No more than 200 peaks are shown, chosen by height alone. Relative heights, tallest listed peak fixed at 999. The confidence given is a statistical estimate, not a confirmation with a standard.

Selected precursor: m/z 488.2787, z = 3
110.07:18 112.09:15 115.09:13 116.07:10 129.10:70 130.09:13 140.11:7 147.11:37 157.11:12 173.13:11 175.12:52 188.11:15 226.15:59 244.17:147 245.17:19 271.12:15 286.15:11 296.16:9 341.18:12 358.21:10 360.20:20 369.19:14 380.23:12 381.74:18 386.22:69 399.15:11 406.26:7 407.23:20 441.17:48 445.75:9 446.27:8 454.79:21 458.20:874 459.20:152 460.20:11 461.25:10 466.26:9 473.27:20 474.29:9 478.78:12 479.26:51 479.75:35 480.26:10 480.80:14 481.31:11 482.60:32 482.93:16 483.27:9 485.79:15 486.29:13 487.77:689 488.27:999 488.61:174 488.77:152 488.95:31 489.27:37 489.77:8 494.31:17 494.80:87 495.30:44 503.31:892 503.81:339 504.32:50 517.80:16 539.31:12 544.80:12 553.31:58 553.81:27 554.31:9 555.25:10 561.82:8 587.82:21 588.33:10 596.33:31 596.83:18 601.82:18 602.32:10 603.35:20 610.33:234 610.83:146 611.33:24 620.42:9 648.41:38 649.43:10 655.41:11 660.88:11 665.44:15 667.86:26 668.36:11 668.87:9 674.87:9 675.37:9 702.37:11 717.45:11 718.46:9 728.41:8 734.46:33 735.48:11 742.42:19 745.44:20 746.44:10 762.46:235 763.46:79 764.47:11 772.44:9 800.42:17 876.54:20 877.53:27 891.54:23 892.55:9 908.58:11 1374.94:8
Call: REGDPPRLIANPK
Certainty: high
Modified residues: none; Mass error: +6.2 ppm; Share of listed intensity explained: 68%; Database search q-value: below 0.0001; From protein: UDP-glucose 4-epimerase (Amuc_1125, B2UR66); Protein positions: 283-295; Neutral mass: 1461.814 Da; Order taken from the database: R1-E2, G3-D4
Fragment ions: immonium R-NH3 (112.09); y1-H2O (129.10); y1-NH3 (130.09); y1 (147.11); y2-H2O (226.15); y2 (244.17); y2 13C (245.17); b2 (286.15); y3-NH3 (341.18); y3 (358.21); int(EGDP) (399.15); y7^2 (406.26); b4-NH3 (441.17); y8-NH3^2 (446.27); y8^2 (454.79); b4 (458.20); b4 13C (459.20); b4 13C2 (460.20); b8^2 (461.25); prec-NH3^3 (482.60); prec-NH3^3 13C (482.93); prec-NH3^3 13C2 (483.27); prec^3 (488.27); prec^3 13C (488.61); prec^3 13C2 (488.95); y9-NH3^2 (494.80); y9-NH3^2 13C (495.30); y9^2 (503.31); y9^2 13C (503.81); y9^2 13C2 (504.32); b9^2 (517.80); b10-NH3^2 (544.80); b10^2 (553.31); b10^2 13C (553.81); b5 (555.25); b11-NH3^2 (601.82); b11-NH3^2 13C (602.32); b11^2 (610.33); b11^2 13C (610.83); b11^2 13C2 (611.33); y6 (655.41); y8-NH3 (891.54); y8 (908.58)

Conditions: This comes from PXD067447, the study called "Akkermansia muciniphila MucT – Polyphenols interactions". Sample species: Akkermansia muciniphila ATCC BAA-835. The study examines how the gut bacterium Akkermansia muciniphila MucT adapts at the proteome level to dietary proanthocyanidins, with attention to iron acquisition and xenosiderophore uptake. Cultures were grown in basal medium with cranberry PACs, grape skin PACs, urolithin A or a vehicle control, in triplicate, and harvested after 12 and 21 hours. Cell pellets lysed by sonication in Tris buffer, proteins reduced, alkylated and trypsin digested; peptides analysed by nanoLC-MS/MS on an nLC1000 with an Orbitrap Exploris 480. Recorded for this sample: strain: MucT (ATCC BAA-835); material: cells; medium: basal medium; treatment: vehicle control; time: 21 h. Digestion: trypsin. Acquisition details: instrument Orbitrap Exploris 480, fragmentation HCD.